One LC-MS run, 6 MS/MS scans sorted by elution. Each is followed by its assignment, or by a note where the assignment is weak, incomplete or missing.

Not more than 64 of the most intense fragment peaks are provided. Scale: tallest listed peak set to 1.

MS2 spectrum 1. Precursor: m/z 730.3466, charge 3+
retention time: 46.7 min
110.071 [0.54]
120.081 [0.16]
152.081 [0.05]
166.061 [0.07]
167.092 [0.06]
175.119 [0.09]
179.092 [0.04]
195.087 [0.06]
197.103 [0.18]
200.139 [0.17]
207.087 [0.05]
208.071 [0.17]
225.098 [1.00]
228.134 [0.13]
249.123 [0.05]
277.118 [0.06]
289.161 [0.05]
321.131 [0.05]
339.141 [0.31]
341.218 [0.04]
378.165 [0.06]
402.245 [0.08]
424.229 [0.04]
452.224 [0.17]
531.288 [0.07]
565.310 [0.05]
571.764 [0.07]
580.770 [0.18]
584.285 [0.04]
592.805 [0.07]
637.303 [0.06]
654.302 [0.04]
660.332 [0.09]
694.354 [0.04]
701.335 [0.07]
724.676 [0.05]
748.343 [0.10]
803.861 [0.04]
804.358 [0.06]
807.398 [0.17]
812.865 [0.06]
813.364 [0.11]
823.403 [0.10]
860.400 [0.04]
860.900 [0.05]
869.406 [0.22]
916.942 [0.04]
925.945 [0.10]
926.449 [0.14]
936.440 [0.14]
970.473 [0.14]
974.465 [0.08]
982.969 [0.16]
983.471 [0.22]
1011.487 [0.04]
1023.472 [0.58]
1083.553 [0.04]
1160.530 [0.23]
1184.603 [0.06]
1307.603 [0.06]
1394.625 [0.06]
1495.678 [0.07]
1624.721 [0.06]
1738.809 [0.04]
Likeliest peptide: SHNILETSFHSEFEEINR
Conf.: 99%
Competing matches: nothing close
Error: -0.2 ppm; Bond coverage: 17 of 17; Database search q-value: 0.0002; Peptide ends: one end was not made by the enzyme
Peak labels:
110.07  imm. H
120.08  imm. F
175.12  y1
197.10  a2
200.14  int NI-CO
207.09  b2-H2O
225.10  b2
228.13  int NI
249.12  int EF-CO
277.12  int EF
289.16  y2
321.13  b3-H2O
339.14  b3
341.22  int NIL
402.25  y3
424.23  a4
452.22  b4
531.29  y4
565.31  b5
571.76  y9-H2O^2
580.77  y9^2
654.30  y10^2
660.33  y5
694.35  b6
701.34  y17^3
724.68  precursor-NH3^3
748.34  y12^2
803.86  y13-H2O^2
804.36  y13-NH3^2
807.40  y6
812.87  y13^2
813.36  y13^2 isotope
860.40  y14-H2O^2
860.90  y14-NH3^2
869.41  y14^2
916.94  y15-H2O^2
925.95  y15^2
926.45  y15^2 isotope
936.44  y7
974.47  y16-NH3^2
982.97  y16^2
983.47  y16^2 isotope
1011.49  b9-H2O
1023.47  y8
1160.53  y9
1307.60  y10
1394.63  y11
1495.68  y12
1624.72  y13

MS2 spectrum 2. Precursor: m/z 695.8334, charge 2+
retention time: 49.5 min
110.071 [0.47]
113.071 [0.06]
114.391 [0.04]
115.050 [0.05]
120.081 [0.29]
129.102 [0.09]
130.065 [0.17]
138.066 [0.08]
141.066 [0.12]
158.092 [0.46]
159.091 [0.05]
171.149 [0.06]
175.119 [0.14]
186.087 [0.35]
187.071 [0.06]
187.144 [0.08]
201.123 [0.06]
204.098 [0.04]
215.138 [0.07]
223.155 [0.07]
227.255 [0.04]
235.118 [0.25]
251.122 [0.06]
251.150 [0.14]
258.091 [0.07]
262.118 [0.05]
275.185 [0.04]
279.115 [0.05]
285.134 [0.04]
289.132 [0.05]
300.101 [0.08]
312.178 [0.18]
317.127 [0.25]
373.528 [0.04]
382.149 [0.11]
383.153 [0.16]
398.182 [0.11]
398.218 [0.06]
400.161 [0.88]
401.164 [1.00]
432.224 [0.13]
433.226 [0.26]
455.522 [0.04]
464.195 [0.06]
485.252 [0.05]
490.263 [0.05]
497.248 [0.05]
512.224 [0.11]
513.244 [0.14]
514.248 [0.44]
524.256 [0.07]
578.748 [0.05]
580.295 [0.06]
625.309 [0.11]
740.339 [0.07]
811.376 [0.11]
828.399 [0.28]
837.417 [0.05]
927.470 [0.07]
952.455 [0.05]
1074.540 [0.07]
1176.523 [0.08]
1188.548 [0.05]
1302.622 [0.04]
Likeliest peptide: NAMFVPHYNLNA
Conf.: 70%
Competing matches: other (confidence 30%)
Peak labels:
110.07  imm. H
120.08  imm. F
158.09  a2
186.09  b2
187.07  y2-NH3
204.10  y2
289.13  a3
300.10  b3-NH3
317.13  b3
398.18  int PHY
464.20  b4
497.25  int VPHY
512.22  int PHYN
625.31  int PHYNL
811.38  y7-NH3
828.40  y7
927.47  y8
1074.54  y9
1188.55  y10-NH3

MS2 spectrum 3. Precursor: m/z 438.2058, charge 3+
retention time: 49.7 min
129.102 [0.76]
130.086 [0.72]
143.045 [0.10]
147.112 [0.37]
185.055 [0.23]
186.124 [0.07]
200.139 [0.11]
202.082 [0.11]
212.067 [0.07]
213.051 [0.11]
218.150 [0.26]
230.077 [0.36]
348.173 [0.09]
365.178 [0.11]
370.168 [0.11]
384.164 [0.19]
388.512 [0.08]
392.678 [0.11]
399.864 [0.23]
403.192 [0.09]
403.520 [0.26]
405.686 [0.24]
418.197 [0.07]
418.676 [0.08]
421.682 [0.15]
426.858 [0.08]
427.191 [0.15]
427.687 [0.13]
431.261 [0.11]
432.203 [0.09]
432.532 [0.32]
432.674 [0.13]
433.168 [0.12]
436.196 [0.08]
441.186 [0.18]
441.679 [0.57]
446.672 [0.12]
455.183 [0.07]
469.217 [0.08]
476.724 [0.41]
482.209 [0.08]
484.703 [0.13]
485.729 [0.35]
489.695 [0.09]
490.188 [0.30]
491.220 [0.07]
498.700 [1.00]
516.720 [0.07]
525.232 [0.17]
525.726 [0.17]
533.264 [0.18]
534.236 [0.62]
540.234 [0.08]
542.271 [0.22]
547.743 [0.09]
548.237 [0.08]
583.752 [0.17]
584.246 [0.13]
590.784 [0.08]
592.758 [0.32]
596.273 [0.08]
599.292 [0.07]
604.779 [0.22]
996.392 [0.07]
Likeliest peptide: DNIVSSLDNVAK, carrying a calcium ion in place of two protons (+37.947 Da) at an undetermined site
Conf.: 90%
Competing matches: nothing close
Peak labels:
129.10  y1-H2O
130.09  y1-NH3
147.11  y1
200.14  y2-H2O
202.08  a2
212.07  b2-H2O
213.05  b2-NH3
218.15  y2
230.08  b2
384.16  y7-NH3^2
392.68  y7^2
399.86  y11^3
427.19  y8-H2O^2
431.26  y4
432.20  precursor-H2O^3
432.53  precursor-NH3^3
436.20  y8^2
476.72  y9-H2O^2
485.73  y9^2
533.26  y10-H2O^2
542.27  y10^2
590.78  y11-NH3^2
599.29  y11^2
996.39  b9

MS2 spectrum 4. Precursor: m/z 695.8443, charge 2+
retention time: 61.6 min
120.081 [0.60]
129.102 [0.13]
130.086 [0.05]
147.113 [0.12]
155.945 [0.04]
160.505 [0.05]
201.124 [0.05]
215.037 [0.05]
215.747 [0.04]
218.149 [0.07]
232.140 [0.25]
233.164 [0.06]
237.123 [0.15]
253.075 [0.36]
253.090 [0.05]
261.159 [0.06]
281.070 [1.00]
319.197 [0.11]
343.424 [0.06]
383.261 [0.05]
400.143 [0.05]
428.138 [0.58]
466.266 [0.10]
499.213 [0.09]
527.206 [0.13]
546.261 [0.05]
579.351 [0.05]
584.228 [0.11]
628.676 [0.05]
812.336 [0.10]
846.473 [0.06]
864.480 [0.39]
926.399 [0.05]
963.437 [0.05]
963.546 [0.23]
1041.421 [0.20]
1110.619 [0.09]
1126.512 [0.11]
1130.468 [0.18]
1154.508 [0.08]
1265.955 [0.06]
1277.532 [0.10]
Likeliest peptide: C[Pyro-carbamidomethyl]HFVGIDIFTAK
Conf.: 75%
Competing matches: other (confidence 25%)
Peak labels:
120.08  imm. F
129.10  y1-H2O
130.09  y1-NH3
147.11  y1
201.12  y2-NH3
218.15  y2
233.16  int IF-CO
253.08  a2
261.16  int IF
281.07  b2
319.20  y3
400.14  a3
428.14  b3
466.27  y4
499.21  a4
527.21  b4
579.35  y5
584.23  b5
812.34  b7
846.47  y8-H2O
864.48  y8
963.55  y9
1110.62  y10

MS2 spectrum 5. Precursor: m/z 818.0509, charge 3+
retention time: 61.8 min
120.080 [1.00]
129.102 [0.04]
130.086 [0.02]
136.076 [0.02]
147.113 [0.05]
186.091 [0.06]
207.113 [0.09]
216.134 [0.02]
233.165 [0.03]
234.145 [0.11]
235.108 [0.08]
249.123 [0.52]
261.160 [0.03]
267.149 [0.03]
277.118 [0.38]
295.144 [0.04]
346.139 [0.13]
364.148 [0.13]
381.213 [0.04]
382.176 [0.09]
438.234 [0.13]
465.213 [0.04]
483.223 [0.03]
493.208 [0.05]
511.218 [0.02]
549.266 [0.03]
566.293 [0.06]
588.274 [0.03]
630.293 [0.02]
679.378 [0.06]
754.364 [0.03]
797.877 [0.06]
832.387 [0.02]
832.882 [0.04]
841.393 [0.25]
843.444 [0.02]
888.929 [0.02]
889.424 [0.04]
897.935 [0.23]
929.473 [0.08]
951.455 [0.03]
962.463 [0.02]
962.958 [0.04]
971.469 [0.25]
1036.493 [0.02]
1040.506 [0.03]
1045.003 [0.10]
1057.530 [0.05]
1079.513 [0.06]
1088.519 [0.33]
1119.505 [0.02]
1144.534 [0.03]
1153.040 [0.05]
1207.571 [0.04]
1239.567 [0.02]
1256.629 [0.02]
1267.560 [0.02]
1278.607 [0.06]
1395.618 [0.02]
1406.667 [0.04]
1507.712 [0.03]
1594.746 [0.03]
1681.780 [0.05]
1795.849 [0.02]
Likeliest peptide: none found

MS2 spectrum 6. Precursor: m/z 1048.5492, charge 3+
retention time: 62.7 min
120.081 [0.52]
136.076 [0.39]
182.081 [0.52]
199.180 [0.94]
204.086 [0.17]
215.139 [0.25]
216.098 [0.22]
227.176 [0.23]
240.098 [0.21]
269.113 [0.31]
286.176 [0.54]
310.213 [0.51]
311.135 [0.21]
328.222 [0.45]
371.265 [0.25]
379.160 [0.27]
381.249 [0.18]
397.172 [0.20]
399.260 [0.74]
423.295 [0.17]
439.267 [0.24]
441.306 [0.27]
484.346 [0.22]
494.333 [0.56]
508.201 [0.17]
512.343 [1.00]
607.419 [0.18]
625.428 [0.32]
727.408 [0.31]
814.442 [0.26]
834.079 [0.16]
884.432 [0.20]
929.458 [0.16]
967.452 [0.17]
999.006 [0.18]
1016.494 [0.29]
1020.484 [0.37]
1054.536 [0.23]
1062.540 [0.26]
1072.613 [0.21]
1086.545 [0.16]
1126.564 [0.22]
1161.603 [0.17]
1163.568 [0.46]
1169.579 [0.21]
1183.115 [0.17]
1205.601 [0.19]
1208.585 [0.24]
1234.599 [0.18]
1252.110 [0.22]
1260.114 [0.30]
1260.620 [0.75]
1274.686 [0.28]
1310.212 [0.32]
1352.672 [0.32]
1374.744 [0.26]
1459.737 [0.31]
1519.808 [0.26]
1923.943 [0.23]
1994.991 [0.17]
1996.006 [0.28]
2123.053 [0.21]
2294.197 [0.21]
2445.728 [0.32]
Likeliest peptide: LITLAIPVNKPGRFESFFLSSTEAQQSY
Conf.: 90%
Competing matches: nothing close
Error: -2.6 ppm; Bond coverage: 11 of 27; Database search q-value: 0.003; Peptide ends: one end was not made by the enzyme
Peak labels:
120.08  imm. F
136.08  imm. Y
182.08  y1
199.18  a2
215.14  int IT
216.10  int QS
227.18  b2
269.11  y2
286.18  int TLA
310.21  b3-H2O
328.22  b3
379.16  y3-H2O
381.25  int AIPV
397.17  y3
399.26  int ITLA
423.30  b4-H2O
439.27  int PVNK
441.31  b4
484.35  a5
494.33  b5-H2O
508.20  y4-NH3
512.34  b5
607.42  b6-H2O
625.43  b6
1072.61  b19^2
1260.11  y22^2
1260.62  y22^2 isotope
1274.69  b23^2
1310.21  b24^2

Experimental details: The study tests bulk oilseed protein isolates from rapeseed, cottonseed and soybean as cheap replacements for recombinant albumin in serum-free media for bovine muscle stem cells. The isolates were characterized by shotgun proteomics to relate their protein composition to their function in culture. Enzyme: trypsin. The peptide ions were fragmented by HCD; the mass spectrometer was Orbitrap Exploris 480.